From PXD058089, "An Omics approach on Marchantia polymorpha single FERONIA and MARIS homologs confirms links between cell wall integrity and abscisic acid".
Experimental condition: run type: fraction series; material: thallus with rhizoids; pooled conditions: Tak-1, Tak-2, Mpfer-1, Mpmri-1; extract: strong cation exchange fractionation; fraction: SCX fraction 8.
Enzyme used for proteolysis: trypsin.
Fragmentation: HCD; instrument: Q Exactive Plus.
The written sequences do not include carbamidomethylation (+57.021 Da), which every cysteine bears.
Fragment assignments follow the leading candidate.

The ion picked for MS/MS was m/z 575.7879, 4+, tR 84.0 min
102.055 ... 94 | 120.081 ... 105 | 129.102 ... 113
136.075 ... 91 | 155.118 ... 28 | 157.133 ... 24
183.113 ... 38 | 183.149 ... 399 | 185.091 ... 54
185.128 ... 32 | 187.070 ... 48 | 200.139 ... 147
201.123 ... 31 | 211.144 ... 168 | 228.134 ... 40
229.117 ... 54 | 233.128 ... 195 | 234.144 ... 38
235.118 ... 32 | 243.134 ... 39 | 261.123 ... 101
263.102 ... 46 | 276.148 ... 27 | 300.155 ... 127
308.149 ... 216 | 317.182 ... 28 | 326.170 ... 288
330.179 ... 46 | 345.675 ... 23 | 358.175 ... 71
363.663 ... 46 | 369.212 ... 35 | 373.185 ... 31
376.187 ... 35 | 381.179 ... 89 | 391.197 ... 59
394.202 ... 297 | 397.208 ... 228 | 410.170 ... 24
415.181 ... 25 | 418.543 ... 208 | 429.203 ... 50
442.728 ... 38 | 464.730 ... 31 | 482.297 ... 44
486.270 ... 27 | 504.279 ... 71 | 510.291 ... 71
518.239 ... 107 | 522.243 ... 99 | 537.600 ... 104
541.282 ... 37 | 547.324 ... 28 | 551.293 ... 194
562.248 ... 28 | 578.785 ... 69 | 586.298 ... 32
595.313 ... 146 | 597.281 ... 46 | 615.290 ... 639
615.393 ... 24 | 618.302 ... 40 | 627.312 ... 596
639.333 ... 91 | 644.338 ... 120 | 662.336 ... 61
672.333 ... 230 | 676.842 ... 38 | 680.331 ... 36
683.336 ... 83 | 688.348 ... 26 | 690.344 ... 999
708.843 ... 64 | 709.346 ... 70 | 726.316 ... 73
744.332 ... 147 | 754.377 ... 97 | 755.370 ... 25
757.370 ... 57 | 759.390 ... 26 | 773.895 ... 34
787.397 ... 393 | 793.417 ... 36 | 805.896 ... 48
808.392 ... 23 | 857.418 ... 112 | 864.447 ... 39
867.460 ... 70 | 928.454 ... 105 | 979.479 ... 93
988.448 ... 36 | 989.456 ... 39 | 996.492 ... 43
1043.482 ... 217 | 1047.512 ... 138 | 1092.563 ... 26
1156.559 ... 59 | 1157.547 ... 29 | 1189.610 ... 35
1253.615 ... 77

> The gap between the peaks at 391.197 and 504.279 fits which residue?
Between the peaks lies a gap of 113.082, matching leucine or isoleucine (L/I), for which the residue mass is 113.084.

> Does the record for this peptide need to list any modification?
Yes, this peptide carries oxidation on M18.

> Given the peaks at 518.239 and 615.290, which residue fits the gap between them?
Observed difference: 97.051. Matching residue: proline (P). Residue mass: 97.053.

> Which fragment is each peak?
234.144 [y2 +SK], 381.179 [y3 +M[Oxidation]], 518.239 [y4 +H], 615.290 [y5 +P], 308.149 [y5++], 744.332 [y6 +E], 857.418 [y7 +L], 928.454 [y8 +A], 464.730 [y8++], 1043.482 [y9 +D], 522.243 [y9++], 1156.559 [y10 +L], 578.785 [y10++], 1253.615 [y11 +P], 627.312 [y11++], 418.543 [y11+++], 708.843 [y12++ +Y], 757.370 [y13++ +P], 805.896 [y14++ +P], 537.600 [y14+++], 391.197 [b3 +KFD], 504.279 [b4 +L], 690.344 [b6 +AD], 345.675 [b6++], 787.397 [b7 +P], 394.202 [b7++], 442.728 [b8++ +P], 1047.512 [b9 +Y], 129.102 [y1-H2O], 317.182 [y3-CH4SO], 551.293 [y5-CH4SO], 597.281 [y5-H2O], 276.148 [y5-CH4SO++], 680.331 [y6-CH4SO], 726.316 [y6-H2O], 363.663 [y6-H2O++], 793.417 [y7-CH4SO], 979.479 [y9-CH4SO], 1092.563 [y10-CH4SO], 595.313 [y11-CH4SO++], 618.302 [y11-H2O++], 676.842 [y12-CH4SO++], 773.895 [y14-CH4SO++], 373.185 [b3-H2O], 486.270 [b4-H2O], 672.333 [b6-H2O], 157.133 [LA-CO internal], 183.149 [PL-CO internal], 185.128 [LA internal], 187.070 [AD internal], 201.123 [DL-CO internal], 211.144 [PL internal], 229.117 [DL internal], 233.128 [PY-CO internal], 235.118 [PH internal], 243.134 [LE internal], 261.123 [PY internal], 263.102 [FD internal], 300.155 [DLA internal], 326.170 [PLD internal], 358.175 [PPY internal], 376.187 [FDL internal], 397.208 [LADP internal], 415.181 [DLAD internal], 510.291 [PLDAL internal], 639.333 [PLDALE internal], 683.336 [PPYPLD internal], 102.055 [E immonium], 120.081 [F immonium], 136.075 [Y immonium], 709.346 [y12++ isotope]

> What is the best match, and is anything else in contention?
KFDLADPPYPLDALEPHM[Oxidation]SK
Estimated probability: 98%
Also possible: none in contention